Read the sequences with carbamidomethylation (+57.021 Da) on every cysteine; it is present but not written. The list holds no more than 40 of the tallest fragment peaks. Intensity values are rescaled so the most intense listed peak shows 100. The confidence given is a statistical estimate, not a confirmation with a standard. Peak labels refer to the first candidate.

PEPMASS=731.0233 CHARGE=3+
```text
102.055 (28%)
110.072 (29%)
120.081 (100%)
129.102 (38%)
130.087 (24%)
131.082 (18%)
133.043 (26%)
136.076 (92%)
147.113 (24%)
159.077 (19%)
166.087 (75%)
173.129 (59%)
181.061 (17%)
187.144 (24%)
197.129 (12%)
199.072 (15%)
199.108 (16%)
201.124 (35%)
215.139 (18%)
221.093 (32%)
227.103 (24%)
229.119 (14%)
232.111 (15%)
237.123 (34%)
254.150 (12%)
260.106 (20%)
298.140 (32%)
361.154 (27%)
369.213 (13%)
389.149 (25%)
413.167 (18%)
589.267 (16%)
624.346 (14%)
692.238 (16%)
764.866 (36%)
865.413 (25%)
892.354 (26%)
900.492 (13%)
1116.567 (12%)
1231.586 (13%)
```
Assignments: y1 +K 147.113; y5 624.346; y6^2 +L 369.213; y7 +Y 900.492; y9 +SE 1116.567; y10 +D 1231.586; y13^2 +PEA 764.866; b2 +YG 221.093; y1-18 129.102; y1-17 130.087; y2-17 201.124; PEA internal 298.140; DPEA internal 413.167; imm(E) 102.055; imm(Y) 136.076
Possible peptides:
* YGLTLDPEADSEYLSRYAK - probable, 90%
Mods: none; Elemental formula: C98H147N23O34; Theoretical neutral mass: 2190.0481 Da; Backbone bonds with an ion: 8 of 18; Residues whose order the peaks leave open: Y1-G2, L3-D6, P7-A9, S11-E12, S15-A18

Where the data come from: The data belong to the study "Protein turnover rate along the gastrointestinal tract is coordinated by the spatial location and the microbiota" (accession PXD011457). Sample organism: Mus musculus. Sample conditions: fraction: SAX fraction pH 3. Peptides were produced with trypsin as the protease. How were the ions fragmented? By HCD.